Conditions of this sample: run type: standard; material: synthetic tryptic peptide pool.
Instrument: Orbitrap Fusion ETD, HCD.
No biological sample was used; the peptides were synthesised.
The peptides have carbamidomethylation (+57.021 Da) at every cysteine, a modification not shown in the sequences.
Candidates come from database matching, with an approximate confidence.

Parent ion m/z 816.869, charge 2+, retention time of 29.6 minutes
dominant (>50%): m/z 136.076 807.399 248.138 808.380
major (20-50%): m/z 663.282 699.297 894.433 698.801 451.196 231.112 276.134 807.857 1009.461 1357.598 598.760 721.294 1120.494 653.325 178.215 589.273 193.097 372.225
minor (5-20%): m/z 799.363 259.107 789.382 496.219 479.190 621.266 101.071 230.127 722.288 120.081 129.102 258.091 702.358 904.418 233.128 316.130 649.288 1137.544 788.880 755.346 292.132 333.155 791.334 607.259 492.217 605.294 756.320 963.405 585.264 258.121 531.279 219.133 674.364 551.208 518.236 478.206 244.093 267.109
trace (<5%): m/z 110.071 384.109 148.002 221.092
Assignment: QFGYQDSPGPHEALS (confident)
PTMs: none; Elemental formula: C72H101N19O25; Theoretical neutral mass: 1631.7216 Da; Explained intensity: 71%; Bonds covered: 8 of 14; Neutral mass: 1631.723 Da
Matched peaks: a1 101.071, H immonium 110.071, F immonium 120.081, Y immonium 136.076, internal GY-CO 193.097, y2 219.133, internal GY 221.092, internal QD 244.093, a2 248.138, b2-H2O 258.121, b2-NH3 259.107, internal HE 267.109, b2 276.134, internal YQ 292.132, b3-NH3 316.130, b3 333.155, b4-H2O 478.206, b4-NH3 479.190, b4 496.219, internal PGPHE 518.236, internal PGPHEA 589.273, b11-H2O++ 598.760, b5-NH3 607.259, y6 653.325, b12-H2O++ 663.282, b13-H2O++ 698.801, b13-NH3++ 699.297, b6-H2O 721.294, b6-H2O isotope 722.288, b14-H2O++ 755.346, y8-H2O 789.382, y8 807.399, parent-H2O++ 807.857, y9 894.433, y10 1009.461, y11-NH3 1120.494, y13 1357.598